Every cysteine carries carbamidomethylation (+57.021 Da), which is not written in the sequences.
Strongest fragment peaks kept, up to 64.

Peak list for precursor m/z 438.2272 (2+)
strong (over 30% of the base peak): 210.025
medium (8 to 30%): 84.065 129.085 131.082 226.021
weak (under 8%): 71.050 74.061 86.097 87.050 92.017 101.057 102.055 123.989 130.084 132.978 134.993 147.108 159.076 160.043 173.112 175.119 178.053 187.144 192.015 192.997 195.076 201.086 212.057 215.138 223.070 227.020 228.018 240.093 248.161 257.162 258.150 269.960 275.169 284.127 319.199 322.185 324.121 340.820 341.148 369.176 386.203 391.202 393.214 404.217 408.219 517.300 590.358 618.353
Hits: {"EQTLEQK": "fairly confident"}
PTMs: none
Chemical formula: C36H62N10O15
Monoisotopic mass: 874.4396 Da
Precursor mass error: +0.3 ppm
Backbone bonds with an ion: 4 of 6
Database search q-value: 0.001
Stretches of unproven order: E1-Q2, Q6-K7
Labelled peaks: 74.06: imm. T, 86.10: imm. L/I, 102.06: a1, 130.08: y1-NH3, 240.09: b2-H2O, 257.16: y2-H2O, 275.17: y2, 341.15: b3-H2O, 386.20: y3-H2O, 404.22: y3, 517.30: y4, 618.35: y5

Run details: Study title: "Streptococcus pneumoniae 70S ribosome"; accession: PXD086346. The sample is from Streptococcus pneumoniae TIGR4. Sample details: strain: TIGR4; material: purified 70S ribosome; genotype: wild type; extract: in-gel trypsin digest, three gel slices. Digestion of the proteins employed trypsin. MS/MS acquired on Q Exactive HF.